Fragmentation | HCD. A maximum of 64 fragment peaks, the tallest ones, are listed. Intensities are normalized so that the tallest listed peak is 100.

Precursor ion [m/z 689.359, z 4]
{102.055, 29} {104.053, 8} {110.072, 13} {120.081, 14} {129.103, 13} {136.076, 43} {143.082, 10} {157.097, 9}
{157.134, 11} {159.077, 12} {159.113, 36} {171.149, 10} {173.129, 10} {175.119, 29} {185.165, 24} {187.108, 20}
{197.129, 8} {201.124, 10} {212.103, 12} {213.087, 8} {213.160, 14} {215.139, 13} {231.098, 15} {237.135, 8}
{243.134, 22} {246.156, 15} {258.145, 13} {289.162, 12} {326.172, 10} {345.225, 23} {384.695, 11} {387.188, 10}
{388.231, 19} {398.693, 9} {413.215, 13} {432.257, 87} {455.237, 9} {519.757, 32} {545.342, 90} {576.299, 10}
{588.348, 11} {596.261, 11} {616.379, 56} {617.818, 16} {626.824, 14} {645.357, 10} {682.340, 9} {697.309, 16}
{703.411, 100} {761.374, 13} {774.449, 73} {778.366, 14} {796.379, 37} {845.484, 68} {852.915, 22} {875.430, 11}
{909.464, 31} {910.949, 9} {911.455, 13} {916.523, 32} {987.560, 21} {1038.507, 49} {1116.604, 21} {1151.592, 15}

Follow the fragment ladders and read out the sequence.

Precursor m/z = 689.359, charge = 4+, neutral mass = 2753.407 Da.

y ladder (C-terminus first), start = water + proton (19.018):
y1 175.119: +156.101 = R
y2 246.156: +71.037 = A
y3 345.225: +99.069 = V
y4 432.257: +87.032 = S
y5 545.342: +113.085 = L/I
y6 616.379: +71.037 = A
y7 703.411: +87.032 = S
y8 774.449: +71.038 = A
y9 845.484: +71.035 = A
y10 916.523: +71.039 = A
y11 987.560: +71.037 = A
y12 1116.604: +129.044 = E
Difference between MH+ and the last y ion: 1637.81 = residues not identified by this step

b series read N-terminus first; origin at a proton (1.007):
b? 596.261: +595.254 = residues not identified by this step
b? 697.309: +101.048 = T
b? 796.379: +99.070 = V
b? 909.464: +113.085 = L/I
b? 1038.507: +129.043 = E
b? 1151.592: +113.085 = L/I

From b 1151.592, y 1116.604 and the neutral mass: 487.23 = residues not identified by this step

Sequence with mass gaps: <gap 595.254>TVLEL<gap 487.23>EAAAASALSVAR. L stands for leucine or isoleucine, which have the same mass.

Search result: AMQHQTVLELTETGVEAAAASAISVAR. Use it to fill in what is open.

- AMQHQ: calculated 595.254, observed 595.254
- TETGV: calculated 487.228, observed 487.23
Total: 2753.402 Da calculated, 2753.407 Da from the precursor.

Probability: 99%
Explained peaks:
| m/z | ion |
|---|---|
| 102.055 | imm. E |
| 104.053 | imm. M |
| 110.072 | imm. H |
| 129.103 | int(GV-CO) |
| 143.082 | int(AA) |
| 157.097 | int(GV) |
| 159.077 | int(TG) |
| 159.113 | int(SV-CO) |
| 173.129 | int(TV-CO) |
| 175.119 | y(1) |
| 185.165 | int(VL-CO) |
| 187.108 | int(SV) |
| 197.129 | int(LT-H2O) |
| 201.124 | int(TV) |
| 213.087 | int(TE-H2O) |
| 213.160 | int(VL) |
| 215.139 | int(LT) |
| 231.098 | int(TE) |
| 243.134 | int(LE) |
| 246.156 | y(2) |
| 258.145 | int(TGV) |
| 345.225 | y(3) |
| 387.188 | int(ETGV) |
| 398.693 | b(7)^2 |
| 432.257 | y(4) |
| 455.237 | b(8)^2 |
| 519.757 | b(9)^2 |
| 545.342 | y(5) |
| 576.299 | b(10)^2 |
| 596.261 | b(5) |
| 616.379 | y(6) |
| 617.818 | b(11)-H2O^2 |
| 626.824 | b(11)^2 |
| 682.340 | b(12)-H2O^2 |
| 697.309 | b(6) |
| 703.411 | y(7) |
| 761.374 | b(14)-H2O^2 |
| 774.449 | y(8) |
| 778.366 | b(7)-H2O |
| 796.379 | b(7) |
| 845.484 | y(9) |
| 875.430 | b(16)-H2O^2 |
| 909.464 | b(8) |
| 910.949 | b(17)-H2O^2 |
| 911.455 | b(17)-H2O^2 M+1 |
| 916.523 | y(10) |
| 987.560 | y(11) |
| 1038.507 | b(9) |
| 1116.604 | y(12) |
| 1151.592 | b(10) |